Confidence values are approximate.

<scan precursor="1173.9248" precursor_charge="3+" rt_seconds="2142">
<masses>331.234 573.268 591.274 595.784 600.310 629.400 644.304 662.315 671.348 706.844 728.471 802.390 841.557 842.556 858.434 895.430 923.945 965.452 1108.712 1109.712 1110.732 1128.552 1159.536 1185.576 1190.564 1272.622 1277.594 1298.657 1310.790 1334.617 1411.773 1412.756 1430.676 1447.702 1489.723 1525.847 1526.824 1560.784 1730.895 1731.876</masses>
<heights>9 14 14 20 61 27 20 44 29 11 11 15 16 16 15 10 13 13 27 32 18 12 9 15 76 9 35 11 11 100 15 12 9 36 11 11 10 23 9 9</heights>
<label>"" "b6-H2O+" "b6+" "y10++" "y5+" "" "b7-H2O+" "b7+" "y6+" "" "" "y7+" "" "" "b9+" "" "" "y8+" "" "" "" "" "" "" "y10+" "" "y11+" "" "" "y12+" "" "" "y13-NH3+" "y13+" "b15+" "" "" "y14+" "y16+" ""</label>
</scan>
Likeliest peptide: SFIGDAAPVSQDTSITQAGIILGSPQYMAPEQAR, 0.90
Modifications: none
Calculated monoisotopic mass: 3518.7351 Da
Mass error: +4.9 ppm
Cleavages seen: 14 of 33
Source protein: non-specific serine/threonine protein kinase (MXAN_6043, Q1CZJ5)
Residues: 182-215
Species: Myxococcus xanthus
Precursor neutral mass: 3518.753 Da

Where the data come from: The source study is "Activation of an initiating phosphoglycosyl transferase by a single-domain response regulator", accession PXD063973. Origin (species): Myxococcus xanthus DK 1622. Recorded for this sample: strain: DK1622 background; material: cells. Digest: trypsin. Mass spectrometer Orbitrap Exploris 480, fragmentation HCD.